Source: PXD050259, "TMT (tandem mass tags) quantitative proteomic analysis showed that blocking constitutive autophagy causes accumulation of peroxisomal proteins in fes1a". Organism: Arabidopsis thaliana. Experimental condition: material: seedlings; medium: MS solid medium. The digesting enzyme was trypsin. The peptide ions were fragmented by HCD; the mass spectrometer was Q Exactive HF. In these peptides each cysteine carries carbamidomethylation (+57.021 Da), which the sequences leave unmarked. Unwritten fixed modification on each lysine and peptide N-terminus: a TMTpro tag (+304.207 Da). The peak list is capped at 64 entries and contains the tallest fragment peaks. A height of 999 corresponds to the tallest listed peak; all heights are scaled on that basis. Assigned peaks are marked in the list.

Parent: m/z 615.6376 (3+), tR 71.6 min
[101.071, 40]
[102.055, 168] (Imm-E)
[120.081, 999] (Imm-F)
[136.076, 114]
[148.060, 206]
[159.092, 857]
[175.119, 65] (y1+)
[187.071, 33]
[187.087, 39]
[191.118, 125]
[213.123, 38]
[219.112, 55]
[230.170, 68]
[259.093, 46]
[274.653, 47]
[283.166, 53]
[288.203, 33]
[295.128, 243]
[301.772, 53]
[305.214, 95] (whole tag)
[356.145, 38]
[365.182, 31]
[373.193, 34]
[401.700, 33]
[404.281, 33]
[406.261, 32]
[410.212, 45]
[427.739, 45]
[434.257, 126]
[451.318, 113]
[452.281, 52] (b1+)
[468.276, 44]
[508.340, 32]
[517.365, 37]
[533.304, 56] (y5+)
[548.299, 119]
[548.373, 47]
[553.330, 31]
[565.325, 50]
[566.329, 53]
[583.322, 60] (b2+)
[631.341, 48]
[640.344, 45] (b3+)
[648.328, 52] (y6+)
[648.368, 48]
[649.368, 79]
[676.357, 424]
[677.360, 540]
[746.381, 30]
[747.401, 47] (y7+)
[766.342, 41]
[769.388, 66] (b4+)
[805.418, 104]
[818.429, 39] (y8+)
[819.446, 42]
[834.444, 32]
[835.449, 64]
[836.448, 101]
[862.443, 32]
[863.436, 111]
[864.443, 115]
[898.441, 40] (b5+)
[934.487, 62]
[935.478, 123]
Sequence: FMGEEEAVDITGSR, probability 70% or FMGEEEAVDLTGSR, probability 30%